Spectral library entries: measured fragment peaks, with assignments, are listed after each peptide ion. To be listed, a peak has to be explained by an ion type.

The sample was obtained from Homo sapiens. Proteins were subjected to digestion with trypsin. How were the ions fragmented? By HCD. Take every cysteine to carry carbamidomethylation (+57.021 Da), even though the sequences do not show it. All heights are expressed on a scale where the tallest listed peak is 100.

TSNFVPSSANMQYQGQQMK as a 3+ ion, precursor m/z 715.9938
-----
- 1255.557, 15 (y10)
- 1141.516, 19 (y9)
- 1010.470, 40 (y8)
- 993.441, 29 (y8-17)
- 882.411, 100 (y7)
- 865.393, 10 (y7-17)
- 799.359, 90 (y14^2+)
- 790.847, 29 (y14-17^2+)
- 790.354, 9 (y14-18^2+)
- 719.354, 39 (y6)
- 591.292, 70 (y5)
- 588.243, 25 (int. PSSANM)
- 549.267, 48 (b5)
- 534.272, 8 (y4)
- 532.242, 20 (b5-17)
- 531.255, 16 (b5-18)
- 521.273, 22 (a5)
- 457.204, 32 (int. PSSAN)
- 450.198, 73 (b4)
- 432.188, 10 (b4-18)
- 422.204, 35 (a4)
- 406.212, 10 (y3)
- 349.151, 10 (int. SNF)
- 314.146, 11 (int. QGQ)
- 303.130, 32 (b3)
- 285.120, 9 (b3-18)
- 278.153, 21 (y2)
- 262.119, 13 (int. NF)
- 189.087, 12 (b2)
- 186.087, 9 (int. AN)
- 185.092, 10 (int. PS)
- 161.092, 12 (a2)
-----
Reliability: 0.99